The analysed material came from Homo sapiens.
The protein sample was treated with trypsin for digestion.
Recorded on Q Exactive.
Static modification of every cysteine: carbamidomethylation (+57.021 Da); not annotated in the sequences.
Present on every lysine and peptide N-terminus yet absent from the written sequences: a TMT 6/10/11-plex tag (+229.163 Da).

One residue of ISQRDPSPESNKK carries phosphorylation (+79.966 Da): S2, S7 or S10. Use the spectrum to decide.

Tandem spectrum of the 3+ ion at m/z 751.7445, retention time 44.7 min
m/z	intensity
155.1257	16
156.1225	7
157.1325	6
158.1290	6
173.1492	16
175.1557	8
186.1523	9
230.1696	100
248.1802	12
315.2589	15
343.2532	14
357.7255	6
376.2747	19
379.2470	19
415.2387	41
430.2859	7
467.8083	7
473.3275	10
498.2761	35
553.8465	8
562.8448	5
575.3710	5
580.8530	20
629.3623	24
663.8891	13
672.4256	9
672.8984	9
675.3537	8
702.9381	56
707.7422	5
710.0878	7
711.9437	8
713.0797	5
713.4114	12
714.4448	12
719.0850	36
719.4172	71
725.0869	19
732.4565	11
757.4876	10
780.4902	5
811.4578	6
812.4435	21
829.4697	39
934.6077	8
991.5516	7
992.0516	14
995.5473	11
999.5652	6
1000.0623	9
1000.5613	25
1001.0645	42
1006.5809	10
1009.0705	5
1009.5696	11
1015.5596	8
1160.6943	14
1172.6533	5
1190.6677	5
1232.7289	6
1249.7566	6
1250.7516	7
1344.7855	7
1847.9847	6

Putting the modification on S7 matches y6^2+ at 580.8530, y4 at 934.6077 and y6 at 1160.6943; putting it on S10 does not. For b5^2+ at 415.2387, b4 at 714.4448 and b5 at 829.4697, S7 gives a match and placement on S2 gives none. The residue carrying it is S7: ISQRDPS(ph)PESNKK.

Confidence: firm
Fragment assignments:
230.17 → intact tag
719.42 → precursor-H3PO4^3+ M+1
415.24 → b5^2+
829.47 → b5
719.09 → precursor-H3PO4^3+
498.28 → b7-H3PO4^2+
812.44 → b5-NH3
580.85 → y6^2+
376.27 → y1
315.26 → a1
1160.69 → y6
343.25 → b1
663.89 → y8-H3PO4^2+
714.44 → b4
995.55 → b7-H3PO4
934.61 → y4
430.29 → b2
467.81 → y4^2+
357.73 → b4^2+
811.46 → b5-H2O